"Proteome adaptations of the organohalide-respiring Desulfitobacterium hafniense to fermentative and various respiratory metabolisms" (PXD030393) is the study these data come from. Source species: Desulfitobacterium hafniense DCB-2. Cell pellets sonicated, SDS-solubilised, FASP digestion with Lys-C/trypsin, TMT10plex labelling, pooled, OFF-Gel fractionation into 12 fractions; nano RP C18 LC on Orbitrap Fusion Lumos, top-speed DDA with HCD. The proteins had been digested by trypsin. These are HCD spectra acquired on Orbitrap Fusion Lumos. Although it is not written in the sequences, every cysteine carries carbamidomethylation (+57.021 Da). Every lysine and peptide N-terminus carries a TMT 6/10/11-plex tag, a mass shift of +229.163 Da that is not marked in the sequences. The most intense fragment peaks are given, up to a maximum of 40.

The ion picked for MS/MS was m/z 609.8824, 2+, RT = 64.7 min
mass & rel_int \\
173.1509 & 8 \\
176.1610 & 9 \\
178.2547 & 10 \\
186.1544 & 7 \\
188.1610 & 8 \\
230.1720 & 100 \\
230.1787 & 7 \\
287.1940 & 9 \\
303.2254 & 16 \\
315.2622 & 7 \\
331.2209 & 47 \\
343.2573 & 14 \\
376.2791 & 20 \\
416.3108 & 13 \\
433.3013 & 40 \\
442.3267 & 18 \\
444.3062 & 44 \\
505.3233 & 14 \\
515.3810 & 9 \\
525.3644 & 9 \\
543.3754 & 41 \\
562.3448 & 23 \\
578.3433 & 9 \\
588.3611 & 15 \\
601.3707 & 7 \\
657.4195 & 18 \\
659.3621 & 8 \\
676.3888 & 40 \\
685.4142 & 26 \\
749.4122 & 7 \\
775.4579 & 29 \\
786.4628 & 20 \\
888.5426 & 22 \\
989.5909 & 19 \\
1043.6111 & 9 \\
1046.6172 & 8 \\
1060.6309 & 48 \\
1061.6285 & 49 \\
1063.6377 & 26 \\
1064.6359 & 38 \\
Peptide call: TLVNEGK
How sure: 99%
Molecular formula: C48[13C]8H97N11[15N]2O16
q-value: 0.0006
Protein match: Ribosomal RNA small subunit methyltransferase H (rsmH, B8FT64)
Residues: 137-143
Order taken from the database: none
Fragment annotation:
y1: 376.2791
y2: 433.3013
y3: 562.3448
y4: 676.3888
y5: 775.4579
y6: 888.5426
b1: 331.2209
b2: 444.3062
b3: 543.3754
b4: 657.4195
b5: 786.4628
y4-NH3: 659.3621
b3-H2O: 525.3644
a1: 303.2254
a2: 416.3108
a3: 515.3810
prec-NH3++: 601.3707
cleaved tag: 230.1720